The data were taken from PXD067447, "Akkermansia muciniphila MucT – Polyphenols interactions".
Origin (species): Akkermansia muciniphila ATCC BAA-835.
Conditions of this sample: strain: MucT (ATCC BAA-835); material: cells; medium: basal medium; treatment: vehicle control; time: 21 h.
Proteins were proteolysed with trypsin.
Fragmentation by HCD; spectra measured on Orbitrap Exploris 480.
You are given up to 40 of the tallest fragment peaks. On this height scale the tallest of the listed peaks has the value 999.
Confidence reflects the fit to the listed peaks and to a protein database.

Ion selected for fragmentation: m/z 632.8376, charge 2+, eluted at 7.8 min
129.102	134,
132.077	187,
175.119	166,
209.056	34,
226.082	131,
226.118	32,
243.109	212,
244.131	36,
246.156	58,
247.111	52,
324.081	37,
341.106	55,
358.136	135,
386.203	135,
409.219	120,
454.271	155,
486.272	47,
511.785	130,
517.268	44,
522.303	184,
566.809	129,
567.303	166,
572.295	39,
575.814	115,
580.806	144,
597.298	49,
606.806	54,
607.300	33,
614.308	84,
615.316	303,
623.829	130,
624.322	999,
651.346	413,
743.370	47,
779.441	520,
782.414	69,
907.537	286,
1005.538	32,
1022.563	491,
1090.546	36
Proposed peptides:
  NQDKKEIYAR	secure, 99%
Theoretical neutral mass: 1263.6571 Da
Precursor mass error: +2.8 ppm
Matched intensity: 77%
Cleavages seen: 9 of 9
Protein: Verru_Chthon cassette protein A (Amuc_0172, B2ULX2)
Protein positions: 186-195
Protein's organism: Akkermansia muciniphila
Measured neutral mass: 1263.661 Da
Assigned peaks:
129.102	134 <?>,
132.077	187 <?>,
175.119	166 <y1>,
209.056	34 <?>,
226.082	131 <b2-17>,
226.118	32 <?>,
243.109	212 <b2>,
244.131	36 <internal-DK>,
246.156	58 <y2>,
247.111	52 <?>,
324.081	37 <?>,
341.106	55 <b3-17>,
358.136	135 <b3>,
386.203	135 <?>,
409.219	120 <y3>,
454.271	155 <y7^2>,
486.272	47 <?>,
511.785	130 <y8^2>,
517.268	44 <?>,
522.303	184 <y4>,
566.809	129 <y9-18^2>,
567.303	166 <y9-17^2>,
572.295	39 <?>,
575.814	115 <y9^2>,
580.806	144 <?>,
597.298	49 <b5-17>,
606.806	54 <?>,
607.300	33 <?>,
614.308	84 <?>,
615.316	303 <?>,
623.829	130 <prec-18^2>,
624.322	999 <prec-17^2>,
651.346	413 <y5>,
743.370	47 <b6>,
779.441	520 <y6>,
782.414	69 <?>,
907.537	286 <y7>,
1005.538	32 <y8-17>,
1022.563	491 <y8>,
1090.546	36 <b9>